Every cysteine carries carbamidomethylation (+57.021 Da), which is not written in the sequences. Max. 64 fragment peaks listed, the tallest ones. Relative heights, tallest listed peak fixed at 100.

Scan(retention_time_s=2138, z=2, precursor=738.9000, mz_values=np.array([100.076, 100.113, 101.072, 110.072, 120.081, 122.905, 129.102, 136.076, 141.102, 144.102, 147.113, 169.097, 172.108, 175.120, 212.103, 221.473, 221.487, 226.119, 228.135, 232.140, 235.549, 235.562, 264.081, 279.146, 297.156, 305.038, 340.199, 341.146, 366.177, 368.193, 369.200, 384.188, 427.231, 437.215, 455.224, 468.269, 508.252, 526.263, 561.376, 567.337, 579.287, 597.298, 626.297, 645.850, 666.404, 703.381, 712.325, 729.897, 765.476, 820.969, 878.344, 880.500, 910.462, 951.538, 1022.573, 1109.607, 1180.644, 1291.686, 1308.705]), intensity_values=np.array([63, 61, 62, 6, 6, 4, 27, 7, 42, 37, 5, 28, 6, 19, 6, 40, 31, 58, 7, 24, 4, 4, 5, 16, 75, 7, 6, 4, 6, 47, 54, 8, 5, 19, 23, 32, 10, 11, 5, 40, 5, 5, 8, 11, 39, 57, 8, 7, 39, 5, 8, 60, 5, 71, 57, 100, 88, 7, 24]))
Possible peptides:
1) APQASAADVVVVHGR [0.99]
Modified residues: none
Formula: C63H105N21O20
Calculated monoisotopic mass: 1475.7845 Da
Bonds covered: 14 of 14
From protein: 3-ketoacyl-CoA thiolase, peroxisomal (ACAA1, P09110)
Residues: 30-44
Precursor neutral mass: 1475.785 Da
Order not fixed by the main ion series: none
Assignments: 175.12 -> y1; 232.14 -> y2; 369.20 -> y3; 468.27 -> y4; 567.34 -> y5; 666.40 -> y6; 765.48 -> y7; 880.50 -> y8; 951.54 -> y9; 1022.57 -> y10; 1109.61 -> y11; 1180.64 -> y12; 1308.71 -> y13; 703.38 -> y14++; 169.10 -> b2; 297.16 -> b3; 368.19 -> b4; 455.22 -> b5; 526.26 -> b6; 597.30 -> b7; 712.33 -> b8; 910.46 -> b10; 1291.69 -> y13-NH3; 645.85 -> y13-H2O++; 279.15 -> b3-H2O; 437.22 -> b5-H2O; 508.25 -> b6-H2O; 579.29 -> b7-H2O; 141.10 -> a2; 340.20 -> a4; 427.23 -> a5; 729.90 -> precursor-H2O++; 226.12 -> PQ internal; 384.19 -> PQAS internal; 101.07 -> imm(Q); 110.07 -> imm(H)

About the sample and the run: Organism(s): Homo sapiens. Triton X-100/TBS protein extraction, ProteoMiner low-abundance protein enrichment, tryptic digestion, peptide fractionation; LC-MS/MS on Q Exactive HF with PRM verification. Sample conditions: material: kidney tissue; method: LC-MS/MS, Q Exactive HF. The spectra were recorded with HCD fragmentation.